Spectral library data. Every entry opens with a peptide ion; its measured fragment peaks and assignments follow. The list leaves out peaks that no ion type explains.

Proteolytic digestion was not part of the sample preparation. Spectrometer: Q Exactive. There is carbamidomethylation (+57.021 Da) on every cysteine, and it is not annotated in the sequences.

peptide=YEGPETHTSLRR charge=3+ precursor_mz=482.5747
155.082	26 internal GP
175.119	186 y1
227.102	35 internal PE
239.114	54 internal TH
265.119	393 a2
293.113	92 b2
435.749	139 y7^2+
500.271	54 y8^2+
548.797	134 y9^2+
568.304	109 y10-H2O^2+
577.308	999 y10^2+
615.358	65 y5-NH3
632.825	137 y11-H2O^2+
641.830	278 y11^2+
752.417	41 y6-NH3
Confidence in the match: almost certain